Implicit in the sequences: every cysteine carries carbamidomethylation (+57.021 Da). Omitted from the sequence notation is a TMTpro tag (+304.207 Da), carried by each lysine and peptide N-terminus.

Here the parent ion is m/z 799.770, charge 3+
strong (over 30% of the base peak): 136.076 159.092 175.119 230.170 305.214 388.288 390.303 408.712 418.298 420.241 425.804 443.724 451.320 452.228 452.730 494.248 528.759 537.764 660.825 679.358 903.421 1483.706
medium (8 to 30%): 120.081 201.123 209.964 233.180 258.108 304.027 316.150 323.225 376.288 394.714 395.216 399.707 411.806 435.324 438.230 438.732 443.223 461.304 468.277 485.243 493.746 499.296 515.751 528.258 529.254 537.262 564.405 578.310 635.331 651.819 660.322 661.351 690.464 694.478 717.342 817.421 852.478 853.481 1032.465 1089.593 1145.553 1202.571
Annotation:
y1: 175.119
y5: 660.322
y6: 717.342
y7: 903.421
y8: 1032.465
y9: 1145.553
b1: 418.298
b2^2: 425.804
y4-NH3: 529.254
y13-CH4SO: 1483.706
a1: 390.303
W immonium: 159.092
whole tag: 305.214
Candidates, best first:
1. LKPGTM[+15.9949]IEWGNNWAR [almost certain]
Matched intensity: 29% | Taxon: Rattus norvegicus | Neutral mass: 2396.288 Da

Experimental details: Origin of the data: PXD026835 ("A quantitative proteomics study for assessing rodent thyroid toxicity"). The sample was sourced from Rattus norvegicus. enzyme=trypsin. How were the spectra acquired? On Q Exactive HF, using HCD.